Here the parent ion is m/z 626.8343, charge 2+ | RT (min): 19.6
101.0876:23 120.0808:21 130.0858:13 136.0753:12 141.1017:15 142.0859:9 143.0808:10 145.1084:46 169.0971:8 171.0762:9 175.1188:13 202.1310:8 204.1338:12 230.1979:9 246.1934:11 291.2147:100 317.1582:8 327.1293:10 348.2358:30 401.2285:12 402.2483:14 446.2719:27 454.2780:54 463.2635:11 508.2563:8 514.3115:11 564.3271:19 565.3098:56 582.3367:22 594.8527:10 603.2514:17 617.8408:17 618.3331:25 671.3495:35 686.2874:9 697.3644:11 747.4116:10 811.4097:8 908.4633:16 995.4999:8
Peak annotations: 291.2147 is y(1), 565.3098 is y(3)-NH3, 454.2780 is y(2), 145.1084 is tag ion, 671.3495 is b(5), 618.3331 is parent-NH3^2, 582.3367 is y(3), 564.3271 is y(3)-H2O, 617.8408 is parent-H2O^2, 908.4633 is y(6), 136.0753 is Y immonium, 697.3644 is y(4), 327.1293 is internal PND, 230.1979 is a(1), 811.4097 is y(5), 995.4999 is y(7)
Best candidate: [iTRAQ4plex]-LSPNDQYK[iTRAQ4plex], 0.90
Formula: C50[13C]6H89N13[15N]2O17
Monoisotopic mass: 1251.6703 Da
Bonds covered: 7 of 7
Protein match: NADH dehydrogenase [ubiquinone] 1 alpha subcomplex subunit 4-like 2 (NDUFA4L2, Q9NRX3)
Protein's organism: Homo sapiens
Measured neutral mass: 1251.654 Da

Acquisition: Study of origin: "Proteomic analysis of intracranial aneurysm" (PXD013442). Sample source (organism): Homo sapiens. Experimental condition: material: brain vessel tissue; groups in itraq mix: control and three intracranial aneurysm subgroups (pooled). Enzyme: trypsin. Acquired on LTQ Orbitrap with HCD.